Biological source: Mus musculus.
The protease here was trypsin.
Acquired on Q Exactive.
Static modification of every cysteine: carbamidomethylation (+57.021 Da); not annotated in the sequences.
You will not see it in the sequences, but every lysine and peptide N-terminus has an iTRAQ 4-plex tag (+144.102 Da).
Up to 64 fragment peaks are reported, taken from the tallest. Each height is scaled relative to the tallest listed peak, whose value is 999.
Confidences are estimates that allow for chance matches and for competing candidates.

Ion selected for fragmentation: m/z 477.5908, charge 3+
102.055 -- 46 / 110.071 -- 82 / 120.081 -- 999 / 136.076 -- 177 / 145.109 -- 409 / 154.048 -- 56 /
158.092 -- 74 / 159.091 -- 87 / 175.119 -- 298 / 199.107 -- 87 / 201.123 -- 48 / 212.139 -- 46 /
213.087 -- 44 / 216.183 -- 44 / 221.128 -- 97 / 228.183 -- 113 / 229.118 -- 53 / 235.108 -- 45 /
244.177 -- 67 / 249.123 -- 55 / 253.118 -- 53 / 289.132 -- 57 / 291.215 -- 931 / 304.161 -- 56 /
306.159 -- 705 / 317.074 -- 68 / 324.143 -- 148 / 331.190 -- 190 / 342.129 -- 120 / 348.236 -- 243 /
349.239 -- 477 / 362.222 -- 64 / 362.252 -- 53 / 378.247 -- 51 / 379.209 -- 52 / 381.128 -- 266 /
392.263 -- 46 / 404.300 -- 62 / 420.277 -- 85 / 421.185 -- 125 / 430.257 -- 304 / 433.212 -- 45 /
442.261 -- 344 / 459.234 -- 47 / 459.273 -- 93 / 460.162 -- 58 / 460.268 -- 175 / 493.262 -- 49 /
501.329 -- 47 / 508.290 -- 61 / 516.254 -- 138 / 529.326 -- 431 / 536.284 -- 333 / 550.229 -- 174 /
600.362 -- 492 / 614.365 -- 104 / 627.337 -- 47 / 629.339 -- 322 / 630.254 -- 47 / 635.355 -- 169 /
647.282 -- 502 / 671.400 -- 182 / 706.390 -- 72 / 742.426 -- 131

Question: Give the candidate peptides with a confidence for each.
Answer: WVVAALPEDMR
Confidence: near certain, 99%

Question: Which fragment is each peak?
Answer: 102.055 [imm. E], 145.109 [whole tag], 158.092 [y(1)-NH3], 159.091 [imm. W], 175.119 [y(1)], 289.132 [y(2)-NH3], 306.159 [y(2)], 324.143 [y(5)^2+], 331.190 [b(1)], 342.129 [int PED], 421.185 [y(3)], 430.257 [b(2)], 501.329 [a(3)], 529.326 [b(3)], 550.229 [y(4)], 600.362 [b(4)], 630.254 [y(5)-NH3], 647.282 [y(5)], 671.400 [b(5)]

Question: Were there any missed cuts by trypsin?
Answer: None.

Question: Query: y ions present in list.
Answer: y1, y2, y3, y4 and y5.

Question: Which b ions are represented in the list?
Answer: b1, b2, b3, b4 and b5.